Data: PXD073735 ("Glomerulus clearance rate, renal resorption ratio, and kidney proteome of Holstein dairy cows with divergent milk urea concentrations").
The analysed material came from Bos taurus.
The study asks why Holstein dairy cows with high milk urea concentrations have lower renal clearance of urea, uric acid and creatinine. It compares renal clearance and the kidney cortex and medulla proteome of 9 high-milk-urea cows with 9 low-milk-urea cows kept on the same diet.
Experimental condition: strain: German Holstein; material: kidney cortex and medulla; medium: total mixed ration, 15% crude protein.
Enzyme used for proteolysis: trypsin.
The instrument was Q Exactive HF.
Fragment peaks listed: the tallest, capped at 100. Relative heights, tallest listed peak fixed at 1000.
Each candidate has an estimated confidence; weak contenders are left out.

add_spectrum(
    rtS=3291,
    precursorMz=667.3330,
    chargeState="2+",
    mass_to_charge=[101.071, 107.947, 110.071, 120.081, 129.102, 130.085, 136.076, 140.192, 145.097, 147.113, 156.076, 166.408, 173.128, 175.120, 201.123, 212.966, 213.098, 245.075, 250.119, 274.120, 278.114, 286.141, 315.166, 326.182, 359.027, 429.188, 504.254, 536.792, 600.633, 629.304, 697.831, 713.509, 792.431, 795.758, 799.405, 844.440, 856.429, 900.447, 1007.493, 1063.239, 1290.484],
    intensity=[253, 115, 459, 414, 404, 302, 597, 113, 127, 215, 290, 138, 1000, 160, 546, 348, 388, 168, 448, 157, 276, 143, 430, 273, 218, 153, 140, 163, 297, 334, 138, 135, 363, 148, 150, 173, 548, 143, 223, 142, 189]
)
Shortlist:
  SLNYGGIGM[+15.9949]VIGH [almost certain, 99%]
Bond coverage: 8 of 12
Protein's organism: Bos taurus
Peptide ends: one end was not made by the enzyme
Residues the ladder does not order: S1-L2, G6-I7, G8-V10
Fragment matches:
156.076  y(1)
213.098  y(2)
326.182  y(3)
629.304  y(6)
799.405  y(8)
856.429  y(9)
201.123  b(2)
315.166  b(3)
792.431  y(9)-CH4SO
173.128  a(2)
250.119  int NY-CO
278.114  int NY
110.071  imm. H
136.076  imm. Y